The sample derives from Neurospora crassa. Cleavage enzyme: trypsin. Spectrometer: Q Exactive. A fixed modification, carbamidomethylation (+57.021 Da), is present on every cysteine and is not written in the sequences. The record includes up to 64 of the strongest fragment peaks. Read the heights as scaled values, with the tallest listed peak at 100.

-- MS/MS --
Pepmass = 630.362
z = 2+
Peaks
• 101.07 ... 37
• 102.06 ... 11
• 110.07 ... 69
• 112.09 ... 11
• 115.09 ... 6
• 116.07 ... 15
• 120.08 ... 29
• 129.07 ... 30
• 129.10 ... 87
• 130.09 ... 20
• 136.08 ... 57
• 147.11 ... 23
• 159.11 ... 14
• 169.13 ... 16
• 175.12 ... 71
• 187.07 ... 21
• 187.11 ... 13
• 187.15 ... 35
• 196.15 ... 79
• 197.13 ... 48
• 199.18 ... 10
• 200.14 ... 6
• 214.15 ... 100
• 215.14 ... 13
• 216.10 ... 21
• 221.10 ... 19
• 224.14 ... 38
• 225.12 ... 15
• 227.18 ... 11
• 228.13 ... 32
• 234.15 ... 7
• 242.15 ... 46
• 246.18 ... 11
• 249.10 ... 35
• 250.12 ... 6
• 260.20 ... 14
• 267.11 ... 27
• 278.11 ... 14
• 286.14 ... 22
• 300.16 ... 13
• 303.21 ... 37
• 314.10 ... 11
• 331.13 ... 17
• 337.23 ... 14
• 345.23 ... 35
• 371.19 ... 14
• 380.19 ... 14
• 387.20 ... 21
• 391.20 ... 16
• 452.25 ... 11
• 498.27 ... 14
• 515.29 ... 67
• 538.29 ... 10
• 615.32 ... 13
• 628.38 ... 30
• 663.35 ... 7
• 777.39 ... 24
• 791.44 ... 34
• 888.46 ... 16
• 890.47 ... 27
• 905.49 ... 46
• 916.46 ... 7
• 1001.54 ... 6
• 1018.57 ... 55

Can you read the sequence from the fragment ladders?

The precursor at m/z 630.362 with charge 2+ has a neutral mass of 1258.709 Da.

y-ion ladder, read starting at the C-terminus, from H2O plus a proton (19.018):
y1 147.11: +128.09 = K
y2 303.21: +156.10 = R
y4 515.29: +212.08 = a gap consistent with D + P
y5 628.38: +113.09 = L/I
y6 791.44: +163.06 = Y
y7 905.49: +114.05 = N
y8 1018.57: +113.08 = L/I
Delta mass, final y ion to intact peptide (MH+): 241.15 = a gap consistent with L/I + Q

These singly charged ions give only part of the sequence: <241.15>LNYL<212.08>RK. Any L could be I.

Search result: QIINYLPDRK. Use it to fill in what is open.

241.15 Da is QI, whose residues add up to 241.143.
212.08 Da is PD, whose residues add up to 212.080.
Whole peptide: calculated 1258.703 Da, measured 1258.709.

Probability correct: 99%
Labelled peaks: 214.15 = a(2); 129.10 = y(1)-H2O; 515.29 = y(4); 136.08 = imm. Y; 1018.57 = y(8); 905.49 = y(7); 242.15 = b(2); 224.14 = b(2)-H2O; 101.07 = a(1); 303.21 = y(2); 791.44 = y(6); 628.38 = y(5); 147.11 = y(1); 130.09 = y(1)-NH3; 391.20 = INY internal; 888.46 = y(7)-NH3; 225.12 = b(2)-NH3; 498.27 = y(4)-NH3; 337.23 = b(3)-H2O; 615.32 = b(5)-NH3; 112.09 = imm. R-NH3; 452.25 = b(4)-NH3; 1001.54 = y(8)-NH3